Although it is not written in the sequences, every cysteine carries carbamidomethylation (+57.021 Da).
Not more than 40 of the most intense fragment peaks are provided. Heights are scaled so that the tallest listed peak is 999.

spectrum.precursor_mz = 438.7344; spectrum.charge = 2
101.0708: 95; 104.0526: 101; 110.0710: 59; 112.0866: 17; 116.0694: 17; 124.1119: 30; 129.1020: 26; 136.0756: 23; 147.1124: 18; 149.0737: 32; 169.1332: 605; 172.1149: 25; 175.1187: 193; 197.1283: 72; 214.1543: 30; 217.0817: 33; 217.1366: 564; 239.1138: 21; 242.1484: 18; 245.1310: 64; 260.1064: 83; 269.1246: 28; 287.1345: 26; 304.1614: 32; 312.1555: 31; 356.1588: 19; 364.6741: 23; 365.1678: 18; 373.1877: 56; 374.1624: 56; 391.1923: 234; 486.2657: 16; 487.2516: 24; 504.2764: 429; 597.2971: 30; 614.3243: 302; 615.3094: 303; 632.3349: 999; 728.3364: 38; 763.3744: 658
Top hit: IMQLSER (prob. 0.98)
Molecular formula: C36H65N11O12S
Calculated mass: 875.4535 Da
Error: +0.9 ppm
Bonds covered: 6 of 6
Observed mass: 875.454 Da
Order not fixed by the main ion series: none
Peak labels: 632.3349 y5 | 763.3744 y6 | 217.1366 a2 | 504.2764 y4 | 615.3094 y5-NH3 | 614.3243 y5-H2O | 391.1923 y3 | 175.1187 y1 | 104.0526 M immonium | 101.0708 Q immonium | 260.1064 internal MQ | 245.1310 b2 | 373.1877 b3 | 374.1624 y3-NH3 | 217.0817 internal SE | 304.1614 y2 | 214.1543 internal QL-CO | 287.1345 y2-NH3 | 487.2516 y4-NH3 | 356.1588 b3-NH3 | 242.1484 internal QL | 112.0866 R-NH3 immonium | 486.2657 y4-H2O

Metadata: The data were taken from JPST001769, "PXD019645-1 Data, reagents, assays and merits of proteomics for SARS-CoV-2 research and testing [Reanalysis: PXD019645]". Proteolysis was carried out with trypsin. Instrument of acquisition: Orbitrap Fusion Lumos.